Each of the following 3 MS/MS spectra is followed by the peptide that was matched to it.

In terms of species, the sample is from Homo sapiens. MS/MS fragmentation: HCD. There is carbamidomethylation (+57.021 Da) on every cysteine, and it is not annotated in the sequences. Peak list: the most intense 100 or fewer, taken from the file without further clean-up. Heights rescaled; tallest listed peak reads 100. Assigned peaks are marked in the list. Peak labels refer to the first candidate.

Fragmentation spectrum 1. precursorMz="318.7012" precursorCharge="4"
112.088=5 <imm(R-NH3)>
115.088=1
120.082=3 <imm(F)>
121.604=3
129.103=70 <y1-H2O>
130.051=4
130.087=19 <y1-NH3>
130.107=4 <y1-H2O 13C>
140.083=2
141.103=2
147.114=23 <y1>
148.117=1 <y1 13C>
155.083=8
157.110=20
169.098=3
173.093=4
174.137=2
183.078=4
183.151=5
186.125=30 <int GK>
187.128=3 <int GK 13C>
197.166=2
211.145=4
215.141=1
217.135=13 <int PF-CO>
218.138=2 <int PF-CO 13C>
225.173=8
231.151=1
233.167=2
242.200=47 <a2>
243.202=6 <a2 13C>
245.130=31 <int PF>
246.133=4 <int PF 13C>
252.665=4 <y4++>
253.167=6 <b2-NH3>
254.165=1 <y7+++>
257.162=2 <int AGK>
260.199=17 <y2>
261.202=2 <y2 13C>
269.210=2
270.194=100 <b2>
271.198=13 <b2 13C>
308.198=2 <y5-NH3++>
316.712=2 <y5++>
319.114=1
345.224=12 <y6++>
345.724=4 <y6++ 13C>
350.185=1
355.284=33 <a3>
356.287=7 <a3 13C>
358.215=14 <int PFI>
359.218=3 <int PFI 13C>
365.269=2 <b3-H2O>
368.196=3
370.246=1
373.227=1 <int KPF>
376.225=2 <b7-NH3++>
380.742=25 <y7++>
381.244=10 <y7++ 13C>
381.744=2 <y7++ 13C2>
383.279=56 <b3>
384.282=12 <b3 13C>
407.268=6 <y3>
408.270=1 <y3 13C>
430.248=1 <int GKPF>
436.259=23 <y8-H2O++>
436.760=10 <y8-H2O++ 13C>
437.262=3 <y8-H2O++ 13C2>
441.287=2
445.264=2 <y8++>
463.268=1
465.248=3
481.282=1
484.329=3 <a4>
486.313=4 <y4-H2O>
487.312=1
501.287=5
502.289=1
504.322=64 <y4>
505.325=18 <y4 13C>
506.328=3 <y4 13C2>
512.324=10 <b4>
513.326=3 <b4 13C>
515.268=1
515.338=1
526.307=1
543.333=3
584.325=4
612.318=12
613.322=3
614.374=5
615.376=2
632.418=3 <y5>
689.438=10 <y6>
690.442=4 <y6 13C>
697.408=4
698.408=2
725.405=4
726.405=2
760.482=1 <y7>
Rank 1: RLLEAGKPFIK (confidence 99%)
Mods: none
Elemental formula: C60H102N16O14
Calculated monoisotopic mass: 1270.7761 Da
Precursor mass error: -0.4 ppm

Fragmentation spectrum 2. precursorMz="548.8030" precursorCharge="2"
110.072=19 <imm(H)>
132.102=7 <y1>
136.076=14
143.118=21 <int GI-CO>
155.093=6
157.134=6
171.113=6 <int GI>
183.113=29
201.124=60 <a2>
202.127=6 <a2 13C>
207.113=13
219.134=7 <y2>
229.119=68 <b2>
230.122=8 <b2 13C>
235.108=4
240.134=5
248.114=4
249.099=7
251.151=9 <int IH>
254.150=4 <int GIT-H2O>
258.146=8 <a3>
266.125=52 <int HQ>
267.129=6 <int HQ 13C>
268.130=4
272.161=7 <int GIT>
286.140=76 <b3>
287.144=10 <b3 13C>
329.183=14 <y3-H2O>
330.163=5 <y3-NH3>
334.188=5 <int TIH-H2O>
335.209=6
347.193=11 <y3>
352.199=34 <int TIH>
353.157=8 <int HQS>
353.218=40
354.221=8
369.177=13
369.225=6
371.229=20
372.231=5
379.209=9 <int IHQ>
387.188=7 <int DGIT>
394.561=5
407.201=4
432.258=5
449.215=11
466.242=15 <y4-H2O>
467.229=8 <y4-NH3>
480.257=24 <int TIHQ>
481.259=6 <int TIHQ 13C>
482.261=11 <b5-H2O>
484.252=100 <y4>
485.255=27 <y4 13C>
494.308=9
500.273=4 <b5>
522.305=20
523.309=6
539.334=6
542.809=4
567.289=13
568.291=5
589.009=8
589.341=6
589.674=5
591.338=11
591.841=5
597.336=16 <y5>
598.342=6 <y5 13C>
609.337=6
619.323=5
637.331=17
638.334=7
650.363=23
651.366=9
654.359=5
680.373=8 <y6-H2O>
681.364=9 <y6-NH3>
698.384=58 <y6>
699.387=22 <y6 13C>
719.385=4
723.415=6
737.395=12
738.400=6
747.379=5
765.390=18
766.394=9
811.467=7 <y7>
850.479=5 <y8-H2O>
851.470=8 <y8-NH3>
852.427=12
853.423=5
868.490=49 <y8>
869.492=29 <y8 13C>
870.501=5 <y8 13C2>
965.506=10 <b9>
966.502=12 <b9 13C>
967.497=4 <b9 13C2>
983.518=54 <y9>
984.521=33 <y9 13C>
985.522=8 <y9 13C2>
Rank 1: IDGITIHQSL (confidence 99%)
Mods: none
Elemental formula: C48H81N13O16
Calculated monoisotopic mass: 1095.5924 Da
Precursor mass error: -0.9 ppm

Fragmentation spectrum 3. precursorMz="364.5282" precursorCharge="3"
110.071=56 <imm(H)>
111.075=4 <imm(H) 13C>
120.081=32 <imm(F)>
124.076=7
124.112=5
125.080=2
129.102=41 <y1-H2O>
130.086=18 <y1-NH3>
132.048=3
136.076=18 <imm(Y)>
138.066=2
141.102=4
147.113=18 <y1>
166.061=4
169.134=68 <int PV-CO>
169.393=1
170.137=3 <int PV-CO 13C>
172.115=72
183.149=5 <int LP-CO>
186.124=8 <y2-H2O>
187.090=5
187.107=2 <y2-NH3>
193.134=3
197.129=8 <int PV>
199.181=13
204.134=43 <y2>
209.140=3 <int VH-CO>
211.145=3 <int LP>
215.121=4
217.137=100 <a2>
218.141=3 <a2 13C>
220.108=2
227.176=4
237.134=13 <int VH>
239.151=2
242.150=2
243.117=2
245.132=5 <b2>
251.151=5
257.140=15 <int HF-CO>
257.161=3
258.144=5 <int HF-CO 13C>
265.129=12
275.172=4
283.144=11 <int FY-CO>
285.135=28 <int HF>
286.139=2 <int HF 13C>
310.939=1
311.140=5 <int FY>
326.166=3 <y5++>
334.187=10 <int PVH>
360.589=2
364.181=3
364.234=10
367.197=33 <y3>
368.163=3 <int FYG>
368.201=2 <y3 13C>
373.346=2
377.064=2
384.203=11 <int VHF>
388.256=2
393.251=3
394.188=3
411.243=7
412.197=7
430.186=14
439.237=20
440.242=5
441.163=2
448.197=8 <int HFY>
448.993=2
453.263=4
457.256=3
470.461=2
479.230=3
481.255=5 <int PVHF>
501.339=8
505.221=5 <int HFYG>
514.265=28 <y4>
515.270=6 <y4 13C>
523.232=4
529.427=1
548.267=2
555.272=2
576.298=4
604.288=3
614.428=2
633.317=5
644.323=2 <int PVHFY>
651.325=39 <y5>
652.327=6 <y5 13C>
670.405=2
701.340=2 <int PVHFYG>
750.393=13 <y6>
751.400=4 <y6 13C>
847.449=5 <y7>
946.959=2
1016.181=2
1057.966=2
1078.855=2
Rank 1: MLPVHFYGK (confidence 99%)
Mods: none
Elemental formula: C53H78N12O11S
Calculated monoisotopic mass: 1090.5634 Da
Precursor mass error: -0.6 ppm